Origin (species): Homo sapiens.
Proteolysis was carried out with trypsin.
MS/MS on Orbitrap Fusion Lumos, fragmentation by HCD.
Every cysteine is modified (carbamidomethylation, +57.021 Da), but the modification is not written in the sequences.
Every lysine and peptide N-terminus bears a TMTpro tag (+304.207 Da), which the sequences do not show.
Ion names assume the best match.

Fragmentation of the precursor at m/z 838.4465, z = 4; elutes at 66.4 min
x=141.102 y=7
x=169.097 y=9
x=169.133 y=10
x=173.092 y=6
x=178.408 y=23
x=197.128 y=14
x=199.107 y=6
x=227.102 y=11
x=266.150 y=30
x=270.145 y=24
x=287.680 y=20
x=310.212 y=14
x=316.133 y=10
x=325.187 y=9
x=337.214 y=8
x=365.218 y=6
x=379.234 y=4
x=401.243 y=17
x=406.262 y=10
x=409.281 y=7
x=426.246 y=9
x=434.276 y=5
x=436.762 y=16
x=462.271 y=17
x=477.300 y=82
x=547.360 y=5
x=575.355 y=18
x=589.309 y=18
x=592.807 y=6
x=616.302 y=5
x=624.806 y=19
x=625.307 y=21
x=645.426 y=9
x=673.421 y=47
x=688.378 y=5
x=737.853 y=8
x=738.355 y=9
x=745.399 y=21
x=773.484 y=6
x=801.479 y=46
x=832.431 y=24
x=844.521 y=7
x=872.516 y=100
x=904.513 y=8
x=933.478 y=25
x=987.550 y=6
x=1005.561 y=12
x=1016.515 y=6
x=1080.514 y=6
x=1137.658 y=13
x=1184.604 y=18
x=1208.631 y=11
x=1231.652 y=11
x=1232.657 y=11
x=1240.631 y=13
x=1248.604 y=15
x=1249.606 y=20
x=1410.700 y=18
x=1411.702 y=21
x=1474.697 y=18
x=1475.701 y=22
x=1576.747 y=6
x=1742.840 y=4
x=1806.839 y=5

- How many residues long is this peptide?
  30 residues long.

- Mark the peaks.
  173.092 y2 +PG, 270.145 y3 +P, 426.246 y4 +R, 589.309 y5 +Y, 688.378 y6 +V, 745.399 y7 +G, 832.431 y8 +S, 933.478 y9 +T, 1080.514 y10 +M[Oxidation], 1248.604 y12 +PA, 624.806 y12 2+, 1474.697 y14 +PE, 737.853 y14 2+, 406.262 b1 +T, 477.300 b2 +A, 673.421 b4 +PV, 801.479 b5 +Q, 872.516 b6 +A, 1137.658 b9 +PPA, 1016.515 y10-CH4SO, 1184.604 y12-CH4SO, 592.807 y12-CH4SO 2+, 1410.700 y14-CH4SO, 645.426 a4, 773.484 a5, 844.521 a6, 141.102 int AP-CO, 169.097 int AP, 169.133 int PV-CO, 197.128 int PV, 199.107 int TP, 227.102 int PE, 266.150 int APP, 310.212 int PVI, 316.133 int PAM[Oxidation], 325.187 int PVQ, 365.218 int PAPV, 409.281 int PVIV, 462.271 int PPAPV, 575.355 int PPAPVI, 625.307 y12 2+ isotope, 738.355 y14 2+ isotope, 1249.606 y12 isotope, 1411.702 y14-CH4SO isotope, 1475.701 y14 isotope

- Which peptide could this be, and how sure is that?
  1. TAPVQAPPAPVIVTETPEPAM[Oxidation]TSGVYRPPG, 0.99

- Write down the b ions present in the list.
  b1, b2, b4, b5, b6 and b9.

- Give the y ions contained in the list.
  y2, y3, y4, y5, y6, y7, y8, y9, y10, y12 and y14.

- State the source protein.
  Protein CDV3 homolog (CDV3, Q9UKY7), residues 144 to 173.